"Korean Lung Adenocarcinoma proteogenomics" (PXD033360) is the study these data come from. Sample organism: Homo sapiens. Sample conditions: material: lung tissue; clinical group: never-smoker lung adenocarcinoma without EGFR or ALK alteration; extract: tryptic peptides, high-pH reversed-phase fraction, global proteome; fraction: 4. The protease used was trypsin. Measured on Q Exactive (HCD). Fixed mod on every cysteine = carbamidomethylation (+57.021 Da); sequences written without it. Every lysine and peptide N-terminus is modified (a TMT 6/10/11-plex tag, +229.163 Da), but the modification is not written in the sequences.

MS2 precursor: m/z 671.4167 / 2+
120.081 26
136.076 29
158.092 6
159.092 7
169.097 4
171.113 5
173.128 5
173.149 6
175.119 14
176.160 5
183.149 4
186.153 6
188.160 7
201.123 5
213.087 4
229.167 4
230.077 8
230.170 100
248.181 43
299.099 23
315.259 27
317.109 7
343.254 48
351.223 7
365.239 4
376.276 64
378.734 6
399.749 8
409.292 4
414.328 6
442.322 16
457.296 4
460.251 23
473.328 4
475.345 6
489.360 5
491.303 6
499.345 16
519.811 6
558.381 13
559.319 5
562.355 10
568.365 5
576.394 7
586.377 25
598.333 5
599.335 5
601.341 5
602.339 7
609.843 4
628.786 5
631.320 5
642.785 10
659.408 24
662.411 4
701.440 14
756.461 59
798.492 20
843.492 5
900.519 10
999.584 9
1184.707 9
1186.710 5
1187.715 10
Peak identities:
376.28 → y1 +K
562.36 → y2 +W
659.41 → y3 +P
756.46 → y4 +P
378.73 → y4++
843.49 → y5 +S
900.52 → y6 +G
999.58 → y7 +V
343.25 → b1 +L
442.32 → b2 +V
499.35 → b3 +G
586.38 → b4 +S
568.37 → b4-H2O
315.26 → a1
414.33 → a2
558.38 → a4
662.41 → precursor-H2O++
159.09 → W immonium
230.17 → cleaved tag
Interpretation: LVGSPPWK (0.99)
Chemical formula: C59[13C]8H106N12[15N]2O14; Precursor error: -2.5 ppm; Share of listed intensity explained: 53%; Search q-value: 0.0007